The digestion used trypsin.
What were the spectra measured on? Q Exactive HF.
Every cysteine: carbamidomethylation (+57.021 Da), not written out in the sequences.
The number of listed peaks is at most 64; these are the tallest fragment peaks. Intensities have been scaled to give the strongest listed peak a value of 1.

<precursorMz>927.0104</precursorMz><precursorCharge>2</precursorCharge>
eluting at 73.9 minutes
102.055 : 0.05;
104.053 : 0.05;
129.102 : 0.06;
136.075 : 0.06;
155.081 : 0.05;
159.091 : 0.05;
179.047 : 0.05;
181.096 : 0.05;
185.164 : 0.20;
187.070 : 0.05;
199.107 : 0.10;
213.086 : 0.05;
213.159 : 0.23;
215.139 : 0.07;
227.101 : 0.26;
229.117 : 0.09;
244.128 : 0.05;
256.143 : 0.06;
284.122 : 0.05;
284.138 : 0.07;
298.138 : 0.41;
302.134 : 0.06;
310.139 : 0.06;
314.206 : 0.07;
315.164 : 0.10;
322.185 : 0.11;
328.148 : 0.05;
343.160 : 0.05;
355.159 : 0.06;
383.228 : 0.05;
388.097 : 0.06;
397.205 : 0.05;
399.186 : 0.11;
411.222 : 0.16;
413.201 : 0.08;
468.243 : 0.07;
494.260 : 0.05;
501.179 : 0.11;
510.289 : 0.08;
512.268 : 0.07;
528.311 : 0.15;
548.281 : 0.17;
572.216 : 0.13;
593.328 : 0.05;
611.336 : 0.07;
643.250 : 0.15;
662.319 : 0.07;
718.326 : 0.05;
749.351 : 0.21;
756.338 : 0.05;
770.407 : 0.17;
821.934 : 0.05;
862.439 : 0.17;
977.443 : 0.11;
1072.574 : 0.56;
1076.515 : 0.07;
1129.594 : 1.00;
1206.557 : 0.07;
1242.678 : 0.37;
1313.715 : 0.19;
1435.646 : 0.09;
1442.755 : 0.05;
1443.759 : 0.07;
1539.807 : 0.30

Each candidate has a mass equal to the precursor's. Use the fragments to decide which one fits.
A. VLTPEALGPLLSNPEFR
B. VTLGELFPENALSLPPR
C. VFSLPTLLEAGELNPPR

A fits best. A count of matched b and y ions gives 15 for A, 3 for B and 0 for C.

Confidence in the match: 0.99
Matched peaks: {"y10": 1129.594, "y9": 1072.574, "internal PEA": 298.138, "y11": 1242.678, "y14": 1539.807, "internal PE": 227.101, "b2": 213.159, "y6": 749.351, "a2": 185.164, "y12": 1313.715, "y7": 862.439, "y14(2+)": 770.407, "y4": 548.281, "internal PEAL": 411.222, "internal TPEA": 399.186, "y2": 322.185, "internal TP": 199.107, "internal LSN": 315.164, "b6": 611.336, "y5": 662.319, "internal PEALG": 468.243, "b3": 314.206, "internal LT": 215.139, "y13+i": 1443.759, "internal TPE-H2O": 310.139, "y13": 1442.755, "imm E": 102.055, "internal TP-H2O": 181.096, "b6-H2O": 593.328, "internal GP": 155.081, "internal TPE": 328.148}